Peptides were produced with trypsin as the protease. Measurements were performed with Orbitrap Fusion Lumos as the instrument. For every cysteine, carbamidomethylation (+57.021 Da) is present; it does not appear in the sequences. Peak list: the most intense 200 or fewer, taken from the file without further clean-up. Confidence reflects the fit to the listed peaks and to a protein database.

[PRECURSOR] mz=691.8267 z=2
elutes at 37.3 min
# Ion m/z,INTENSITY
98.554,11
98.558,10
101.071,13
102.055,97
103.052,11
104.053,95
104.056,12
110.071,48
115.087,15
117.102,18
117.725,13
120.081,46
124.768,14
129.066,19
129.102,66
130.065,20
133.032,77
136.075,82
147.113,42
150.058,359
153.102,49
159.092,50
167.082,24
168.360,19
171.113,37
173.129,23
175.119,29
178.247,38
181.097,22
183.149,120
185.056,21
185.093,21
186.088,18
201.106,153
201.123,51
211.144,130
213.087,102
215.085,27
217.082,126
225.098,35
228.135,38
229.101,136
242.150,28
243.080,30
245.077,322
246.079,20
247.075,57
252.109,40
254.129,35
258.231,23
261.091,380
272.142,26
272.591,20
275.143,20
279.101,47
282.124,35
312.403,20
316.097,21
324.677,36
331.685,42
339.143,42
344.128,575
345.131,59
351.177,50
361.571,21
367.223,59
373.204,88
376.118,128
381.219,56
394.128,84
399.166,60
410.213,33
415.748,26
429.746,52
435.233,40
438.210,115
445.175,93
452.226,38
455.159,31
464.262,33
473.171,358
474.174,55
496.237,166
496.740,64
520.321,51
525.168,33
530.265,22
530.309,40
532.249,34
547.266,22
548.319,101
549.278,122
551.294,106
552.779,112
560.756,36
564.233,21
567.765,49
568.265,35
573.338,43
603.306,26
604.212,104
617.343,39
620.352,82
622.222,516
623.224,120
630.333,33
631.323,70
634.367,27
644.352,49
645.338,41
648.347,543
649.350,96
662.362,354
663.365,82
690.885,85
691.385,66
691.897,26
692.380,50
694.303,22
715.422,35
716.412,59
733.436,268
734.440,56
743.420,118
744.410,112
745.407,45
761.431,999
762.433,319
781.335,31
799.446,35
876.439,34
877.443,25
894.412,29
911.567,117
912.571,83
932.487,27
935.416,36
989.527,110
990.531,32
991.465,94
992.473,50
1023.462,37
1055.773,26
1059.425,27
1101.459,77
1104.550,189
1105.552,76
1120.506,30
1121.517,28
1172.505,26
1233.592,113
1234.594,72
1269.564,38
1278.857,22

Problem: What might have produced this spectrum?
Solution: LPLSHNVPMDEM
Confidence in the match: confident

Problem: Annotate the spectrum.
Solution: E immonium = 102.06, M immonium = 104.05, H immonium = 110.07, y1 = 150.06, LS-CO internal = 173.13, a2 = 183.15, PM-CO internal = 201.11, LS internal = 201.12, b2 = 211.14, DE-CO internal = 217.08, SH internal = 225.10, PM internal = 229.10, DE internal = 245.08, DE internal 13C = 246.08, MD internal = 247.08, HN internal = 252.11, y2-H2O = 261.09, y2 = 279.10, b6++ = 331.69, SHN internal = 339.14, PMD internal = 344.13, PMD internal 13C = 345.13, HNV internal = 351.18, y3-H2O = 376.12, b7++ = 381.22, y3 = 394.13, b8++ = 429.75, PLSH internal = 435.23, SHNV internal = 438.21, LSHN internal = 452.23, PMDE internal = 473.17, PMDE internal 13C = 474.17, a5 = 520.32, y4 = 525.17, b5-H2O = 530.31, b5 = 548.32, PLSHN internal = 549.28, b10++ = 552.78, y5-H2O = 604.21, y5 = 622.22, y5 13C = 623.22, a6 = 634.37, b6-H2O = 644.35, b6-NH3 = 645.34, PLSHNV internal = 648.35, PLSHNV internal 13C = 649.35, b6 = 662.36, b6 13C = 663.37, a7 = 733.44, a7 13C = 734.44, b7-H2O = 743.42, b7-NH3 = 744.41, b7-NH3 13C = 745.41, b7 = 761.43, b7 13C = 762.43, b9 = 989.53, b9 13C = 990.53, y9 = 1059.43, b10 = 1104.55, b10 13C = 1105.55, y10 = 1172.51, b11 = 1233.59, b11 13C = 1234.59, y11 = 1269.56

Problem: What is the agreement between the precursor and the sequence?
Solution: The calculated m/z comes out at 691.8258, for an error of +1.3 ppm.

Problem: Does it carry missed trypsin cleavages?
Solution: There are none.

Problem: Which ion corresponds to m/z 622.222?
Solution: The annotation at m/z 622.222 is y5, which stands for the last 5 residues (PMDEM), charge 1+.